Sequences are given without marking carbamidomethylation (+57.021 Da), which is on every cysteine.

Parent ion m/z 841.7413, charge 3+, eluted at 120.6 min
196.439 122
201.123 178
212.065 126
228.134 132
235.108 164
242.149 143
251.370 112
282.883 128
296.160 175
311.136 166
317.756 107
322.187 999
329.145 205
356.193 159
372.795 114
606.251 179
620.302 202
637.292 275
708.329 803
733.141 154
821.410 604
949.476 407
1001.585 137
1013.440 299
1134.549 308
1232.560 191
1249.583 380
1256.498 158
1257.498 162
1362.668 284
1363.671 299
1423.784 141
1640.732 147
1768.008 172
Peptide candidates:
#1 FSENQSLNLQIDNAQLAAEDFR (prob. 90%)
Modifications: none
Chemical formula: C108H167N31O39
Mass error: -0.7 ppm
Protein: Keratin 99 (LOC115581206, A0A671TU92)
Protein positions: 232-253
Peak identities: 322.187 y2 | 637.292 y5 | 708.329 y6 | 821.410 y7 | 949.476 y8 | 1134.549 y10 | 1249.583 y11 | 1362.668 y12 | 235.108 b2 | 606.251 b5 | 1232.560 y11-NH3 | 201.123 internal SL | 228.134 internal LN | 242.149 internal LQ | 356.193 internal NLQ | 1363.671 y12 isotope

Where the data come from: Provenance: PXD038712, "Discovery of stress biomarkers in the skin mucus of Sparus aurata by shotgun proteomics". The analysed material came from Sparus aurata. Conditions of this sample: material: skin mucus; treatment: hypoxia. The protease used was trypsin. Data were collected on Q Exactive.